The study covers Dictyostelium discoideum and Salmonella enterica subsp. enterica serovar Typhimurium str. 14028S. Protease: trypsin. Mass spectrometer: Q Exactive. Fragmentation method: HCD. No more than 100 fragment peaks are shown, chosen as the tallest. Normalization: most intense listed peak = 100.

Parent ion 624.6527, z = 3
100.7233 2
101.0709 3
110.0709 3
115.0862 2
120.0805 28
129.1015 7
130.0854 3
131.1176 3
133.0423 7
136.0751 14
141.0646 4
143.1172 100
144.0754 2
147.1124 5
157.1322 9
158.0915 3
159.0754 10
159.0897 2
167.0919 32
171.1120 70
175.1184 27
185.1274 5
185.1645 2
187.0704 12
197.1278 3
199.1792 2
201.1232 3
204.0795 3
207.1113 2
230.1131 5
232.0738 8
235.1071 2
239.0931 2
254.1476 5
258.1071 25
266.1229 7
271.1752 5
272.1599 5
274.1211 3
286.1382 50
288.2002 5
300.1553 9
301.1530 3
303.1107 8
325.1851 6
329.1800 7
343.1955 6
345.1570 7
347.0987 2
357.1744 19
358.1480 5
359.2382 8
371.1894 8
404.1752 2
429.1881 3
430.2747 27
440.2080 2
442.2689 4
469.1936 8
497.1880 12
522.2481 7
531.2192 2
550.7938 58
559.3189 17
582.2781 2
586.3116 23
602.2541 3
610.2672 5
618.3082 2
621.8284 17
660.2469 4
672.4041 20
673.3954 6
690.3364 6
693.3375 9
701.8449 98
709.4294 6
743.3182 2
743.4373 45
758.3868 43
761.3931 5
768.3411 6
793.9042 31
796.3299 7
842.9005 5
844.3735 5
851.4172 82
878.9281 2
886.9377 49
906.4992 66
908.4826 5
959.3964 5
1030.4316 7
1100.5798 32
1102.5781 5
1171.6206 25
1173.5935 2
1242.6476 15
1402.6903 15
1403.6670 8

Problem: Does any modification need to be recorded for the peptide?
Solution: Yes. Modification(s): carbamidomethylation on C6 and carbamidomethylation on H9.

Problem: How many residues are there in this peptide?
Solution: Residue count: 17.

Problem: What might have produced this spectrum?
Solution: VADAIC(cam)AAH(cam)YALEAALR (fairly high)

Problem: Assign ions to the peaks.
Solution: {"imm(H)": 110.0709, "imm(C(cam))": 133.0423, "imm(Y)": 136.0751, "a_2": 143.1172, "internal AI-CO": 157.1322, "y_1-NH3": 158.0915, "internal AD-CO": 159.0754, "b_2": 171.1120, "y_1": 175.1184, "internal AI": 185.1274, "internal AD": 187.0704, "internal C(cam)A-CO": 204.0795, "internal YA-CO": 207.1113, "internal C(cam)A": 232.0738, "internal YA": 235.1071, "internal ADA": 258.1071, "internal AH(cam)": 266.1229, "y_2-NH3": 271.1752, "internal IC(cam)": 274.1211, "b_3": 286.1382, "y_2": 288.2002, "internal DAI": 300.1553, "internal C(cam)AA": 303.1107, "a_4": 329.1800, "internal AIC(cam)": 345.1570, "b_4": 357.1744, "internal H(cam)Y": 358.1480, "y_3": 359.2382, "internal ADAI": 371.1894, "internal AH(cam)Y": 429.1881, "y_4": 430.2747, "internal C(cam)AAH(cam)": 497.1880, "y_9^2+": 550.7938, "y_5": 559.3189, "y_10^2+": 586.3116, "y_11^2+": 621.8284, "y_6": 672.4041, "y_12-NH3^2+": 693.3375, "y_12^2+": 701.8449, "y_7": 743.4373, "y_13^2+": 758.3868, "y_14^2+": 793.9042, "y_15-NH3^2+": 842.9005, "y_15^2+": 851.4172, "y_16^2+": 886.9377, "y_8": 906.4992, "y_9": 1100.5798, "y_10": 1171.6206, "y_11": 1242.6476, "y_12": 1402.6903}

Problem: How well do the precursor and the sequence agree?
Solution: From the calculated m/z, 624.6526, an error of +0.2 ppm follows.

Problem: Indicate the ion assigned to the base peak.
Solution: The peak at m/z 143.1172 is the ion a_2, which here means the first 2 residues (VA), charge 1+, minus CO.